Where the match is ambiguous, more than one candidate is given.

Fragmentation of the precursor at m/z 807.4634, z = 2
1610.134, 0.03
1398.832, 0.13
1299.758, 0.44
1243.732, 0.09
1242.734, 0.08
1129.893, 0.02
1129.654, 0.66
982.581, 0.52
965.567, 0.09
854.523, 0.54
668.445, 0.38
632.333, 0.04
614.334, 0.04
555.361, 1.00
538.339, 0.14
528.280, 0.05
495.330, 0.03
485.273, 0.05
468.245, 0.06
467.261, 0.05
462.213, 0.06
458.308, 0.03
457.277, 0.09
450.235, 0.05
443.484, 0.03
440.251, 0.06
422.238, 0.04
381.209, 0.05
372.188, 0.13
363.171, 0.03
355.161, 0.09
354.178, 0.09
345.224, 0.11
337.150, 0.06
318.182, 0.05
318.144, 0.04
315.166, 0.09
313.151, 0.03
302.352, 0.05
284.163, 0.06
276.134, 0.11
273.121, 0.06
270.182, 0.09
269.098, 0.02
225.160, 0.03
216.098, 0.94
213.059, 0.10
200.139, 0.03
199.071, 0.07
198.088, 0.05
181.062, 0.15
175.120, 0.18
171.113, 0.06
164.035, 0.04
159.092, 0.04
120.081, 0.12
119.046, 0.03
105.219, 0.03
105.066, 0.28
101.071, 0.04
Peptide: SQVGLFQWLPLGLR (prob. 99%)
Calculated monoisotopic mass: 1612.9089 Da; Precursor mass error: +2.0 ppm; Share of listed intensity explained: 82%; Measured neutral mass: 1612.912 Da; Order taken from the database: S1-Q2, G12-L13
What each peak is:
y1+	175.120
y3+	345.224
y4+	458.308
y5+	555.361
y6+	668.445
y7+	854.523
y8+	982.581
y9+	1129.654
y10+	1242.734
y11+	1299.758
y12+	1398.832
b2+	216.098
b3+	315.166
b4+	372.188
b5+	485.273
y5-NH3+	538.339
y8-NH3+	965.567
b2-H2O+	198.088
b2-NH3+	199.071
b4-H2O+	354.178
b4-NH3+	355.161
b5-H2O+	467.261
b5-NH3+	468.245
b6-H2O+	614.334
a5+	457.277
int. GL	171.113
int. VGL	270.182
int. FQ	276.134
int. GLF	318.182
int. FQW	462.213
Imm-Q	101.071
Imm-F	120.081
Imm-W	159.092
y10+ 13C	1243.732

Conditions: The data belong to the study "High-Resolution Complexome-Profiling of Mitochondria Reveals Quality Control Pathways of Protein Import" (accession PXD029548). In terms of species, the sample is from Saccharomyces cerevisiae. Recorded for this sample: material: isolated mitochondria; extract: digitonin-solubilised protein complexes, blue native gel slice; fraction: gel slice 113. Cleavage enzyme: trypsin. The instrument in this experiment was Orbitrap Exploris 480.